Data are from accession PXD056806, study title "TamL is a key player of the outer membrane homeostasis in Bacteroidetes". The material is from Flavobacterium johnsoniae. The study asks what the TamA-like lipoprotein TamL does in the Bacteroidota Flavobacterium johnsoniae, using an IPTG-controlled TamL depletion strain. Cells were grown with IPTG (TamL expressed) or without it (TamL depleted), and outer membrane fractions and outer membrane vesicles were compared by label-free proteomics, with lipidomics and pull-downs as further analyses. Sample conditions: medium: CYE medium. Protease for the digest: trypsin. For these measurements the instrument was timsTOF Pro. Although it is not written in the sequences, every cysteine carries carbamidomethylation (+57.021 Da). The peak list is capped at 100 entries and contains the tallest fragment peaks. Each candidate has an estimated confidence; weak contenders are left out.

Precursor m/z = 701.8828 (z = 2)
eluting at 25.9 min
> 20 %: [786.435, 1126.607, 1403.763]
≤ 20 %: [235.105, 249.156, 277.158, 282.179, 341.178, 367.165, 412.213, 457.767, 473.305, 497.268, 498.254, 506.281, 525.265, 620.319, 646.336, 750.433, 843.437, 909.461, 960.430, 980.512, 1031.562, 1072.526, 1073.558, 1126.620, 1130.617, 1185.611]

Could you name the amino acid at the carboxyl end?
Residue: lysine (K).

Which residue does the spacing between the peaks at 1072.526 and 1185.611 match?
For a gap of 113.085, the match is leucine or isoleucine (L/I), with residue mass 113.084.

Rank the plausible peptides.
IYPDKPSEAAIAK
Confidence: firm, 99%
Other contenders: none

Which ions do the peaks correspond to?
473.305 y5
786.435 y8
457.767 y9^2
1126.607 y11
277.158 b2
1072.526 b10
1185.611 b11
506.281 y10-H2O^2
620.319 b12-NH3^2
249.156 a2
341.178 int PDK
525.265 int PDKPS

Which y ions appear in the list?
y5, y8, y9 and y11.

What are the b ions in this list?
b2, b10 and b11.